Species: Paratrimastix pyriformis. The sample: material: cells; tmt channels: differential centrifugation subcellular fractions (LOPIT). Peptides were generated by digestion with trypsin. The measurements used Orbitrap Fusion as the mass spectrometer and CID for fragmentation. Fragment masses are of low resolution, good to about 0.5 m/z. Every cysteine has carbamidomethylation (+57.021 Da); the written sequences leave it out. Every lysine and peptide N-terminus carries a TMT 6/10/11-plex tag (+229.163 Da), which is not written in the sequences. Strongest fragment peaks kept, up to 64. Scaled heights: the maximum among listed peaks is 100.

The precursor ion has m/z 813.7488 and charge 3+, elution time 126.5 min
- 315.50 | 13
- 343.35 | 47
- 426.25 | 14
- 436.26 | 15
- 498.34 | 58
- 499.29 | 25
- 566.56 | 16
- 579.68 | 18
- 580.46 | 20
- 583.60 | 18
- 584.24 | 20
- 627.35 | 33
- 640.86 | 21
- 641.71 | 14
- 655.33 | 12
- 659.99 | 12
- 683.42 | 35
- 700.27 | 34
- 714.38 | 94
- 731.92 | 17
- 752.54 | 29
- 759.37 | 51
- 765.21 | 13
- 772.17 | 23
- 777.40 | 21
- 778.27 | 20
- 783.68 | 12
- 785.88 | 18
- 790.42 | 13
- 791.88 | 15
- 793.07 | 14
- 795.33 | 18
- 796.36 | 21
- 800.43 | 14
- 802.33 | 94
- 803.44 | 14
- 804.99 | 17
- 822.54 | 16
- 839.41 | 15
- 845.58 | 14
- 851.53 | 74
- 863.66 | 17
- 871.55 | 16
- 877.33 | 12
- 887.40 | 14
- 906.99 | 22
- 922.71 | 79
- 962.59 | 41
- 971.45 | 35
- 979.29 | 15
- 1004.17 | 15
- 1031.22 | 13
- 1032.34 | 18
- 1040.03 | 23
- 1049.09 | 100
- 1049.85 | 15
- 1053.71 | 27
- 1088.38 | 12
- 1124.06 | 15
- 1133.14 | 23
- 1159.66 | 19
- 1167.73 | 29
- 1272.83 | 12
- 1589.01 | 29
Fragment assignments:
498.34 y4
627.35 y5
714.38 y6
851.53 y7
922.71 y8
1053.71 y9
1167.73 y10
584.24 y10^2+
640.86 y11^2+
1049.09 y19^2+
343.35 b1
683.42 b4
871.55 b6
1159.66 b9
1272.83 b10
759.37 b12^2+
1589.01 b13
795.33 b13^2+
863.66 b14^2+
906.99 b15^2+
971.45 b16^2+
1133.14 b19^2+
962.59 b16-H2O^2+
499.29 y4 isotope
Best candidate: LPGWMGCGALNMAHSEPILR - 0.99
Calculated monoisotopic mass: 2438.2224 Da | Share of listed intensity explained: 56% | Bond coverage: 12 of 19 | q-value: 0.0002 | Protein: tRNA-splicing endonuclease positive effector (PAPYR_10549, A0ABQ8U5S2) | Precursor neutral mass: 2438.225 Da | Order not fixed by the main ion series: P2-W4, M5-G6, C7-A9, P17-L19